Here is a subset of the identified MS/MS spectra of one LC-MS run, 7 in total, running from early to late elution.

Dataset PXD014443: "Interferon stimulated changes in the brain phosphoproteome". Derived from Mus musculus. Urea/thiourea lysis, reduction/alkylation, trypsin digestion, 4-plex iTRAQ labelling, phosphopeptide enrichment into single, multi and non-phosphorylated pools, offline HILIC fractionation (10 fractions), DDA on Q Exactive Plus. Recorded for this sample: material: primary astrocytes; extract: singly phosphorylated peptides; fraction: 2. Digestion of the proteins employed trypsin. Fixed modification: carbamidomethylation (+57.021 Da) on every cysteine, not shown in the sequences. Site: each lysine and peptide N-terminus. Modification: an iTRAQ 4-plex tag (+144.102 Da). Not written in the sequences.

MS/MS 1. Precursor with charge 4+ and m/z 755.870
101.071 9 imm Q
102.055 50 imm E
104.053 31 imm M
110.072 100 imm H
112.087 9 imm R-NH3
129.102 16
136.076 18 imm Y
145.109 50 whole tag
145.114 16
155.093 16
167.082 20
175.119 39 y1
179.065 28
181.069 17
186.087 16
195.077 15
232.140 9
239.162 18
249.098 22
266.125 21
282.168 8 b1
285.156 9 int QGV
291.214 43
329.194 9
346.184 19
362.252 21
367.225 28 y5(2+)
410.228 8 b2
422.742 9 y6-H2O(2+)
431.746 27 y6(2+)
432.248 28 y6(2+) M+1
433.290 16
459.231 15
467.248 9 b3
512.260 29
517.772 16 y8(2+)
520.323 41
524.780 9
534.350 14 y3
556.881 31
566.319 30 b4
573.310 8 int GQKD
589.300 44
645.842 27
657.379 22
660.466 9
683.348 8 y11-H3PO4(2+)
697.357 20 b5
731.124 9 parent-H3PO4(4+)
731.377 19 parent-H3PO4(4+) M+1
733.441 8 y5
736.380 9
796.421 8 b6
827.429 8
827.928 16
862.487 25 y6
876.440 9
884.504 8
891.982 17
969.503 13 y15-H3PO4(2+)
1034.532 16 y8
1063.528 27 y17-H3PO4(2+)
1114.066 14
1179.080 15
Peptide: HQGVMVGMGQKDS[Phospho]YVGDEAQSKR with an M+1 precursor
Match confidence: almost certain, 98%
Order taken from the database: G7-V15, G16-D17, A19-Q20, S21-K22

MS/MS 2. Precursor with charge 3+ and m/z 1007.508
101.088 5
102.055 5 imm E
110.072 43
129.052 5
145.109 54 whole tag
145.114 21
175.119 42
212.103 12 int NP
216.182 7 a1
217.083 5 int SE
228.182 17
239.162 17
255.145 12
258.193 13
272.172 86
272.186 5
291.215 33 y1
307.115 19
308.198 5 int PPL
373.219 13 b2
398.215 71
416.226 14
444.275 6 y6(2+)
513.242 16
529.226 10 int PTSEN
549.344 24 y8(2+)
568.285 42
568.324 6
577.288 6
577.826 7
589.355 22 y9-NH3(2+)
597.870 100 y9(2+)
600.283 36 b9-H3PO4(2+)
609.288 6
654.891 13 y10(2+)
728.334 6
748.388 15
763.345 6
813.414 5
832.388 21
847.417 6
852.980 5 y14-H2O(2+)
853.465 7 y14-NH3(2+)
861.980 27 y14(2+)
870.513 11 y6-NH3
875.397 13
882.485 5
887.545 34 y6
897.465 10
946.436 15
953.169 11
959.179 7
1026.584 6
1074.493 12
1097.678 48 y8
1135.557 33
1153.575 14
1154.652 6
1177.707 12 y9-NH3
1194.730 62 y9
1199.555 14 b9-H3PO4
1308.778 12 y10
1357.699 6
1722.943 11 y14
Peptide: VEM[Oxidation]PRQNS[Phospho]DPTSENPPLPTRIEK with an M+1 precursor
Match confidence: highly likely, 90%
Protein match: Traf2 and NCK-interacting protein kinase (Tnik, P83510) | Location: 604-626 | Order taken from the database: V1-E2, M3-D9, P10-E13, P16-L17, P18-E22

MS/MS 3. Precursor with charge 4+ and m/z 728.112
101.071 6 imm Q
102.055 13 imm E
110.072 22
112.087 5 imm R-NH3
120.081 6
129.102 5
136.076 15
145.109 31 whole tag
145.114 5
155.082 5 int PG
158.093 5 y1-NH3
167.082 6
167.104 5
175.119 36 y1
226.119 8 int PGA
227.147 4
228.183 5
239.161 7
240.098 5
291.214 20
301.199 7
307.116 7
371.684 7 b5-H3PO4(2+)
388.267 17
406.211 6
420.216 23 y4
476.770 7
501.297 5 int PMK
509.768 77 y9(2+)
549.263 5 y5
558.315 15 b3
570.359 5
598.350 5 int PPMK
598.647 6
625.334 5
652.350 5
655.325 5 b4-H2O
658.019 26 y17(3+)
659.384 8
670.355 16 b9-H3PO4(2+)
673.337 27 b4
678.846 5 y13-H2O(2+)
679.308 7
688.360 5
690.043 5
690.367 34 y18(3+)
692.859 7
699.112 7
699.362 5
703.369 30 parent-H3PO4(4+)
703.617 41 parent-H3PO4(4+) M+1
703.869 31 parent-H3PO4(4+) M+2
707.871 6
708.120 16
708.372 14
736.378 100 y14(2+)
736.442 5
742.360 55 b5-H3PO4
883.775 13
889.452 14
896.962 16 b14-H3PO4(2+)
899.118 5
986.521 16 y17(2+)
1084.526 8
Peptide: REQDS[Phospho]PPMKPGALDAIREETGSR with an M+1 precursor
Match confidence: highly likely, 90%
Protein match: Reticulon-1 (Rtn1, Q8K0T0) | Location: 483-505 | Order taken from the database: R1-Q3, P7-K9, P10-D14, A15-E18, T20-S22

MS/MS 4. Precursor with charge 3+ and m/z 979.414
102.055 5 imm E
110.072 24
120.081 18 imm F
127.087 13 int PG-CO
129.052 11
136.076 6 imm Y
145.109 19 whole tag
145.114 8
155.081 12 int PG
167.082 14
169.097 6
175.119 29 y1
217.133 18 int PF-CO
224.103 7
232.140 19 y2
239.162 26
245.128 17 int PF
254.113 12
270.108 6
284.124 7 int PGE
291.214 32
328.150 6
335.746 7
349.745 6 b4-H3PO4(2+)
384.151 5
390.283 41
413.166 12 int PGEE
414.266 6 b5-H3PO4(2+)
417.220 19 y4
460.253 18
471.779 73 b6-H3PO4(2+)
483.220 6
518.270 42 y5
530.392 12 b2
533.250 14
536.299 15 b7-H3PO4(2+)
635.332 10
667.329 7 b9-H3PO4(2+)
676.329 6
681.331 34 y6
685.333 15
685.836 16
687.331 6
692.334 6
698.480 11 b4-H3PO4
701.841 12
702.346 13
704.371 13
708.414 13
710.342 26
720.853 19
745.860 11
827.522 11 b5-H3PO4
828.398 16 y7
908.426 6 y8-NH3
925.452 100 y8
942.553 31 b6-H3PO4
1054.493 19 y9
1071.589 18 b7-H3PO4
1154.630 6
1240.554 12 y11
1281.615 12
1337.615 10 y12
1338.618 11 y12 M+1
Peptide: LKS[Phospho]VEDEM[Oxidation]DS[Phospho]PGEEPFYTGQGR with an M+1 precursor
Match confidence: almost certain, 99%
Protein match: Nuclear factor 1 A-type (Nfia, Q02780) | Location: 301-322 | Order taken from the database: L1-K2, S3-S10, G12-E13, G19-Q20

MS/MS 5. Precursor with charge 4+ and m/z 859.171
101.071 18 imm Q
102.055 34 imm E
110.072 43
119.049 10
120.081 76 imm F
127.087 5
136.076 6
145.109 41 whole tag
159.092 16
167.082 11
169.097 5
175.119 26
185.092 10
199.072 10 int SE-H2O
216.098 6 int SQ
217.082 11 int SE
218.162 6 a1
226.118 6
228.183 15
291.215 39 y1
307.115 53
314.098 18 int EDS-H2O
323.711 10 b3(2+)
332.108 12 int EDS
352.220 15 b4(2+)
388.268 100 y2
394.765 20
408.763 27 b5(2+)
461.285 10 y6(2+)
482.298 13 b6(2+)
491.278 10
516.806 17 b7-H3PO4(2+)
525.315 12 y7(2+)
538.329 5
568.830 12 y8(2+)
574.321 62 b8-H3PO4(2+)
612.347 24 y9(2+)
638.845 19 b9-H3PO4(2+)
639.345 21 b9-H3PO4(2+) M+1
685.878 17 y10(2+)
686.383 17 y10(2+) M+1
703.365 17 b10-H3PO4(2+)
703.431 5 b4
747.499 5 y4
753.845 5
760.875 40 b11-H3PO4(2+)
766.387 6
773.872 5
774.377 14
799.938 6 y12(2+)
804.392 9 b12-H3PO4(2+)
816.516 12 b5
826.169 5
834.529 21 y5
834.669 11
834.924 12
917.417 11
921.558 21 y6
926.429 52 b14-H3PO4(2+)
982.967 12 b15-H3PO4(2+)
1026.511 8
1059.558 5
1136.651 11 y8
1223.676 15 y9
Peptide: TQKGLFS[Phospho]DEEDSEDLFSSQSSSKPK with an M+1 precursor
Match confidence: almost certain, 99%
Protein match: WASH complex subunit 2 (Washc2, Q6PGL7) | Location: 527-551 | Order taken from the database: T1-K3, S7-E13, D14-L15, S22-K23

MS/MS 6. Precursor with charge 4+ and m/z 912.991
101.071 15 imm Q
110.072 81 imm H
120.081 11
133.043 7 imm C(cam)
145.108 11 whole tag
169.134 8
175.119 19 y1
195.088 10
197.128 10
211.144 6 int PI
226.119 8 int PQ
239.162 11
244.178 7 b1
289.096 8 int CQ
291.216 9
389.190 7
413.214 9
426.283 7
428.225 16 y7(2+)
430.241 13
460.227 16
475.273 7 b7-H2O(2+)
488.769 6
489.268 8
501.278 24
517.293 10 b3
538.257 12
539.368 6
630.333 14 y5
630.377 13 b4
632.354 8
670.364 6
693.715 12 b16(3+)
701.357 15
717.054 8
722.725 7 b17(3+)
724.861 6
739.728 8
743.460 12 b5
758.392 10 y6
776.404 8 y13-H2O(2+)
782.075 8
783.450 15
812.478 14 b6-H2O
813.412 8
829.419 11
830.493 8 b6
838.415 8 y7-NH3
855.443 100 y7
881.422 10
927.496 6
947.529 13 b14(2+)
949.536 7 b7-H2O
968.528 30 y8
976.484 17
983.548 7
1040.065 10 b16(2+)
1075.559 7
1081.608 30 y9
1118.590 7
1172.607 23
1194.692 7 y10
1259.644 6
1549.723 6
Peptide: VICILSHPIKNTNDANSCQIIIPQNQVNR with an M+1 precursor
Match confidence: highly likely, 95%
Protein match: Rab GDP dissociation inhibitor beta (Gdi2, Q61598) | Location: 300-328 | Order taken from the database: I2-C3, H7-D14, A15-N16, C18-Q19, N25-N28

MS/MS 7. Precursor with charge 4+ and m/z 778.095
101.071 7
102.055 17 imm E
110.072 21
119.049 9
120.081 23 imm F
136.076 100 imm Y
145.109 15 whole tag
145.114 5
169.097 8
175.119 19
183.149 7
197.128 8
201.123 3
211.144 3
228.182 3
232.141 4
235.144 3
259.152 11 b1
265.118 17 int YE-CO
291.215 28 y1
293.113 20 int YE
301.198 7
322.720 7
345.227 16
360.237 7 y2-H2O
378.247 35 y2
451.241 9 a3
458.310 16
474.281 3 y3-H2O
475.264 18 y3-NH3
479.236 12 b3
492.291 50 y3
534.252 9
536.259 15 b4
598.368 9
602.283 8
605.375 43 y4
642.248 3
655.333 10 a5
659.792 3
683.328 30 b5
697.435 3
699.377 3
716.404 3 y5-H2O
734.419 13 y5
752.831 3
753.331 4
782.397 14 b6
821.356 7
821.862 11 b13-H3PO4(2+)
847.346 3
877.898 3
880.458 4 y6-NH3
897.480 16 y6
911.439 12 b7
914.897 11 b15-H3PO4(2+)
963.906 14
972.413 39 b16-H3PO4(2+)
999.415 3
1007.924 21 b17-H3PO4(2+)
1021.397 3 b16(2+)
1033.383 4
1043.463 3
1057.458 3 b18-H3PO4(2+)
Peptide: NGYGFVEFEDS[Phospho]RDADDAVYELNSK with an M+1 precursor
Match confidence: almost certain, 99%
Protein match: Serine/arginine-rich splicing factor 6 (Srsf6, Q3TWW8) | Location: 35-58 | Order taken from the database: G2-Y3, F8-D16, A17-V18